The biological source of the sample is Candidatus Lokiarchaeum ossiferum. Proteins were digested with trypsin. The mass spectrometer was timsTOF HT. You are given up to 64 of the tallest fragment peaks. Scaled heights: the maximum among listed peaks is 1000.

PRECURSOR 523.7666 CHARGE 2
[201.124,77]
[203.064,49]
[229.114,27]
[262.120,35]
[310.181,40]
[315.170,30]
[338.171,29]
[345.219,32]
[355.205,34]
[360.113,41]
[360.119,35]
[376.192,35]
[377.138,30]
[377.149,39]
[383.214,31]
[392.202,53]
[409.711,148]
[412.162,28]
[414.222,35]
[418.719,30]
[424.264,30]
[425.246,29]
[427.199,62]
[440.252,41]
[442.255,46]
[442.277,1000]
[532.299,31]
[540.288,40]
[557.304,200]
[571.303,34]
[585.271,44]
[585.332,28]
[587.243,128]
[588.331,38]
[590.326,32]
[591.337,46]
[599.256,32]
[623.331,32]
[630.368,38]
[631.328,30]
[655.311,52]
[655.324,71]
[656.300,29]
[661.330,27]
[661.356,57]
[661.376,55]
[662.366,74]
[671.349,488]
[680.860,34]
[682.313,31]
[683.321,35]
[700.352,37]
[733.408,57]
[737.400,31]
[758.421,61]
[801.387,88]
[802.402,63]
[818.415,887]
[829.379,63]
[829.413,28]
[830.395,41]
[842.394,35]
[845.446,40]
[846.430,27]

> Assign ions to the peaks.
y3 = 345.219, y4 = 442.277, y5 = 557.304, y6 = 671.349, y7 = 818.415, y7^2 = 409.711, b2 = 229.114, b3 = 376.192, y4-H2O = 424.264, y4-NH3 = 425.246, y7-NH3 = 801.387, b5-H2O = 587.243, a2 = 201.124, int. FN = 262.120

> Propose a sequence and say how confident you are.
EVFNDPGLR
Match confidence: secure